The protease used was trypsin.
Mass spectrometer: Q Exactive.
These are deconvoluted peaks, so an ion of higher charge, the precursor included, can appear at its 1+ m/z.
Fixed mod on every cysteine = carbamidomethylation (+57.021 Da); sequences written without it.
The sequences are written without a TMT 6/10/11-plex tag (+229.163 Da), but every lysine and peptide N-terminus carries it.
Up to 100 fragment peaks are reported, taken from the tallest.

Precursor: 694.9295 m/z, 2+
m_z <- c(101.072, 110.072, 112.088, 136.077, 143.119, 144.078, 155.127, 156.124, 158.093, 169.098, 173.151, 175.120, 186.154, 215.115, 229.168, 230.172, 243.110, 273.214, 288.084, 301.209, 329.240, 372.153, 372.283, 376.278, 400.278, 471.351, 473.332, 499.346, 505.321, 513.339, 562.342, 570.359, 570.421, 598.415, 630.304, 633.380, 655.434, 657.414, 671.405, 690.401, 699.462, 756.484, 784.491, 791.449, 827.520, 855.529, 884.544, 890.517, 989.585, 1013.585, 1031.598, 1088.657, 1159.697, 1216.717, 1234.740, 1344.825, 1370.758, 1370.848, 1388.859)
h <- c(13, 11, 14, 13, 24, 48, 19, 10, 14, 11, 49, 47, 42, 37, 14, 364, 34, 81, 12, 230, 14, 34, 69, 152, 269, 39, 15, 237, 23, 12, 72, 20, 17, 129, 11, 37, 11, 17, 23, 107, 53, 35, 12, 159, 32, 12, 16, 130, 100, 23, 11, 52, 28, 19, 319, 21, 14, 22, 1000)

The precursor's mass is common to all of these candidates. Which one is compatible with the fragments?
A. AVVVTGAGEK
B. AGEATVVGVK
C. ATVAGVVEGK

Answer A: AVVVTGAGEK. Ion matches (b and y): 18 for A, 4 for B and 6 for C.

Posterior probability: 99%
Ions assigned: 1388.859 is precursor, 230.172 is tag ion, 400.278 is b2, 499.346 is b3, 301.209 is b1, 791.449 is y6, 376.278 is y1, 890.517 is y7, 598.415 is b4, 690.401 is y5, 989.585 is y8, 273.214 is a1, 562.342 is y3, 372.283 is a2, 699.462 is b5, 1088.657 is y9, 471.351 is a3, 633.380 is y4, 756.484 is b6, 827.520 is b7, 1013.585 is b9, 505.321 is y2, 570.421 is a4, 884.544 is b8